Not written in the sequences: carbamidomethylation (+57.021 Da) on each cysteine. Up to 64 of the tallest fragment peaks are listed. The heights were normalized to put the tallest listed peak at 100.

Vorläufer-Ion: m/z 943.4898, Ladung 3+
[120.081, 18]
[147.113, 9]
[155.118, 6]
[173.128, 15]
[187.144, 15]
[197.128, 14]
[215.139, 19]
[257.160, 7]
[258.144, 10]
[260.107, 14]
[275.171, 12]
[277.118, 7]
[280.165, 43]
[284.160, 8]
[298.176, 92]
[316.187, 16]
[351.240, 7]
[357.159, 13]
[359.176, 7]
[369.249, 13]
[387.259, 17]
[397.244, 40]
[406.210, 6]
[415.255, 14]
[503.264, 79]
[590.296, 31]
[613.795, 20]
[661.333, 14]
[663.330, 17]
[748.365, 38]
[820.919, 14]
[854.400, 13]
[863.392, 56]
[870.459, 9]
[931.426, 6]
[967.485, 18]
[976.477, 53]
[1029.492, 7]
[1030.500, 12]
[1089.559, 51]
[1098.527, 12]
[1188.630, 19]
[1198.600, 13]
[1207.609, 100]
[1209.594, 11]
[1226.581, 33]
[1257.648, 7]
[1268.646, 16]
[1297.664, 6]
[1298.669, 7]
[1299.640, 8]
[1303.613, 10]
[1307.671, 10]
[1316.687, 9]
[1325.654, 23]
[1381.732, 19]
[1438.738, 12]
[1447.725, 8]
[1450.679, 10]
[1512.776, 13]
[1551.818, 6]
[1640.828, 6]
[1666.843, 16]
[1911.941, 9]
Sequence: LTTVPEENREVIMQVLLDSASPMQK (0.99)
PTMs: none
Formula: C121H206N32O41S2
Calculated mass: 2827.4460 Da
Mass error: +0.6 ppm
Matched intensity: 70%
Backbone bonds with an ion: 17 of 24
Order not fixed by the main ion series: L1-T2, P5-V11
Fragment matches:
- 147.113: y1
- 187.144: a2
- 197.128: b2-18
- 215.139: b2
- 257.160: y2-18
- 258.144: y2-17
- 260.107: int. MQ
- 275.171: y2
- 298.176: b3-18
- 316.187: b3
- 357.159: int. PMQ
- 359.176: int. MQV
- 387.259: a4
- 397.244: b4-18
- 406.210: y3
- 415.255: b4
- 503.264: y4
- 590.296: y5
- 661.333: y6
- 748.365: y7
- 820.919: b14^2+
- 863.392: y8
- 870.459: b15^2+
- 976.477: y9
- 1089.559: y10
- 1188.630: y11
- 1198.600: y21-18^2+
- 1207.609: y21^2+
- 1268.646: b11
- 1298.669: y12-18
- 1307.671: y23^2+
- 1316.687: y12
- 1381.732: b12
- 1447.725: y13
- 1512.776: b13
- 1640.828: b14

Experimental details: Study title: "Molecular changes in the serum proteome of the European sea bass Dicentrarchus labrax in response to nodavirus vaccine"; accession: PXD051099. The sample was prepared from Dicentrarchus labrax. Sample details: material: blood serum. The digesting enzyme was trypsin. Analysis was carried out on Orbitrap Exploris 480.